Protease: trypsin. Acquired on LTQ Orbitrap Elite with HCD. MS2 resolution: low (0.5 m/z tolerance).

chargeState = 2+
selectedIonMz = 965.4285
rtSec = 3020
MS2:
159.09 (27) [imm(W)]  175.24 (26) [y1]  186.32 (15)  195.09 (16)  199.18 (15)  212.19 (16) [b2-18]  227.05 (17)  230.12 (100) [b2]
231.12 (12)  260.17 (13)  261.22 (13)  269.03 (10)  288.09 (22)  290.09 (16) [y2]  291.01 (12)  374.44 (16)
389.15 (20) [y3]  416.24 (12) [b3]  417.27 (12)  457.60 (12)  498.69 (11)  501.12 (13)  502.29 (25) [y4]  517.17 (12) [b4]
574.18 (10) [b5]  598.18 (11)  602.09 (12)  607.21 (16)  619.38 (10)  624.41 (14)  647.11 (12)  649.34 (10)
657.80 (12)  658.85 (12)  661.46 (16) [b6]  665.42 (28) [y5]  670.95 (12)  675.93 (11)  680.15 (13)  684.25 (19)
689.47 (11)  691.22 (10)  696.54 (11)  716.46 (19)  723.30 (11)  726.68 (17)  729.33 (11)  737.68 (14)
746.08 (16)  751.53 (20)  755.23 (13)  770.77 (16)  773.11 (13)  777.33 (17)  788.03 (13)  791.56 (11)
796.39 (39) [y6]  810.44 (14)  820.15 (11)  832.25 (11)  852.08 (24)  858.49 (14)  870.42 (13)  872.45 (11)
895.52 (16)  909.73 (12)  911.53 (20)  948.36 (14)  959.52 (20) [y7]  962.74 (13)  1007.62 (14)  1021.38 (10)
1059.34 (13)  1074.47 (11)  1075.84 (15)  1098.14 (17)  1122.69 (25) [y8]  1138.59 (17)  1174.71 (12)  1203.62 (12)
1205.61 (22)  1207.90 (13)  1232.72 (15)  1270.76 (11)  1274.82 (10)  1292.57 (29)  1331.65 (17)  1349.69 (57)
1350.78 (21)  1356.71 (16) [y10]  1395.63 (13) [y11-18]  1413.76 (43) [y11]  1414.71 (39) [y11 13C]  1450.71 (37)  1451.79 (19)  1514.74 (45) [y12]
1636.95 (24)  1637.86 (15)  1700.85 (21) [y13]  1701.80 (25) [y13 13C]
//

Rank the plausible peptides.
TQWTGSM(+15.99)YYMYLVDR (99%)

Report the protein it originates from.
Extracellular solute-binding protein family 1 (Ccel_1133, B8HZZ0, Ruminiclostridium cellulolyticum), residues 218 to 232.

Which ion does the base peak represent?
m/z 230.12 is identified as b2, representing the first 2 residues (TQ), charge 1+.

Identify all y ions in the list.
y1, y2, y3, y4, y5, y6, y7, y8, y10, y11, y12 and y13.

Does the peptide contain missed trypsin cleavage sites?
None present.